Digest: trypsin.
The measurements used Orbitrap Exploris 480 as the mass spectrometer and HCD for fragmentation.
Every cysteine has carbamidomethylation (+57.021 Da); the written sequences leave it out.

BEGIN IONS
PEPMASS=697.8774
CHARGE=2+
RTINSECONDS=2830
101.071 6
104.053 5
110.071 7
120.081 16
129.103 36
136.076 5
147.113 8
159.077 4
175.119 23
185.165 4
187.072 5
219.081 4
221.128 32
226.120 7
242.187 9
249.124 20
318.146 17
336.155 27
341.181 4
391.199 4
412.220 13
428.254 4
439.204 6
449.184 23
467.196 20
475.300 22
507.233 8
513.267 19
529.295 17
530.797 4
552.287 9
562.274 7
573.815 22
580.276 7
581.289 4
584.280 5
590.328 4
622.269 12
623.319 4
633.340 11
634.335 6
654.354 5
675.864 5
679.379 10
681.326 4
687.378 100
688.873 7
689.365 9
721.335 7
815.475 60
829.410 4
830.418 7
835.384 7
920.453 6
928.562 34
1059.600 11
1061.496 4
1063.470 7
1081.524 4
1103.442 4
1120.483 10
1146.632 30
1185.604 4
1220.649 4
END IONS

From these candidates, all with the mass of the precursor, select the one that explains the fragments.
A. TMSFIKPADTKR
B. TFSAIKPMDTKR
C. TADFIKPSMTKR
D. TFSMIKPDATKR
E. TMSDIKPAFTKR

Option: D; peptide: TFSMIKPDATKR.

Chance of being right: 0.99
Identified fragments:
* 104.053 = imm. M
* 120.081 = imm. F
* 159.077 = internal-DA-CO
* 175.119 = y1
* 187.072 = internal-DA
* 219.081 = internal-SM
* 221.128 = a2
* 242.187 = internal-IK
* 249.124 = b2
* 318.146 = b3-H2O
* 336.155 = b3
* 341.181 = internal-KPD
* 412.220 = internal-KPDA
* 439.204 = a4
* 449.184 = b4-H2O
* 467.196 = b4
* 475.300 = y4
* 513.267 = internal-PDATK
* 552.287 = a5
* 562.274 = b5-H2O
* 573.815 = y10++
* 580.276 = b5
* 590.328 = y5
* 687.378 = y6
* 688.873 = precursor-H2O++
* 689.365 = precursor-NH3++
* 815.475 = y7
* 920.453 = b8
* 928.562 = y8
* 1059.600 = y9
* 1146.632 = y10
* 1220.649 = b11